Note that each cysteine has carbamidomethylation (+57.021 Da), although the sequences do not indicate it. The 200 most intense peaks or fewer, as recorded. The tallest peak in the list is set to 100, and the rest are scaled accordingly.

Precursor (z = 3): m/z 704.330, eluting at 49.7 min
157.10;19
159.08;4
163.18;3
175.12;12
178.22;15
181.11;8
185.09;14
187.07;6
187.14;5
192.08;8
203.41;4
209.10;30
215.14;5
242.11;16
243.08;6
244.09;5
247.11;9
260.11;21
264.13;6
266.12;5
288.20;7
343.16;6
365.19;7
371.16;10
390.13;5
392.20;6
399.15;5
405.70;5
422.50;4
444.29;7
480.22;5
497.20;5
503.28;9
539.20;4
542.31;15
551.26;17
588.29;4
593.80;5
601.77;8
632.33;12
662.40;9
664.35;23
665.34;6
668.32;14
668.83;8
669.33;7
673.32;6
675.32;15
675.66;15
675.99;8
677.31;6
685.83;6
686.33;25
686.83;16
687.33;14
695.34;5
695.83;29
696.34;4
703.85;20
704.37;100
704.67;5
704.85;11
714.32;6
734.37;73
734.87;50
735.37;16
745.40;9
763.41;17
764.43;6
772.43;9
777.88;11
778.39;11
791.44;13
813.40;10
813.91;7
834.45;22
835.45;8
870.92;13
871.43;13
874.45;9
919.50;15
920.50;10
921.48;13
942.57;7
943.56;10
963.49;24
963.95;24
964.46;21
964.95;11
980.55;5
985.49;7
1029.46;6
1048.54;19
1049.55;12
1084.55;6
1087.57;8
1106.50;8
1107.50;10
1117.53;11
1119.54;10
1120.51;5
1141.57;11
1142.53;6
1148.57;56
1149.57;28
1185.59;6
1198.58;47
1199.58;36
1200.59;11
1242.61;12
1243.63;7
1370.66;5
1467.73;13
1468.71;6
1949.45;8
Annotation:
157.10 a2
175.12 y1
185.09 b2
242.11 b3
266.12 int. AGH
343.16 a4
371.16 b4
399.15 int. PGED
444.29 y4
539.20 b6-H2O
662.40 y6
675.32 y20^3
675.66 y20^3 isotope
675.99 y20^3 2nd isotope
685.83 y13^2
734.37 y14^2
734.87 y14^2 isotope
735.37 y14^2 2nd isotope
777.88 y15^2
778.39 y15^2 isotope
791.44 y7
813.40 y16^2
870.92 y17^2
871.43 y17^2 isotope
919.50 y8
920.50 y8 isotope
963.95 y19^2
1048.54 y9
1049.55 y9 isotope
1185.59 y10
1242.61 y11
1370.66 y13
1467.73 y14
Best hit: SPGEDASPGAGHEQEAFLGVR 0.99
Modifications: none
Formula: C89H135N27O33
Intensity explained: 32%
Protein: Beta/gamma crystallin domain-containing protein 1 (CRYBG1, Q9Y4K1)
Observed mass: 2109.968 Da
Stretches of unproven order: G9-A10, A16-F17, L18-V20
Likely also present: QYDQEIENLEK, 2+, precursor 704.83. Ions: y4 503.28, y5 632.33, y6 745.40, y7 874.45, y9 1117.53

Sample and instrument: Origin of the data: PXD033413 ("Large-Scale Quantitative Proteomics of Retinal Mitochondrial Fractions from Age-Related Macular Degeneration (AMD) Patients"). Sample: Homo sapiens. Conditions of this sample: material: retinal pigment epithelium, organelle-enriched fraction; clinical group: early AMD (Minnesota Grading System stage 2). Digestion enzyme: trypsin. Instrument used: Orbitrap Fusion Lumos.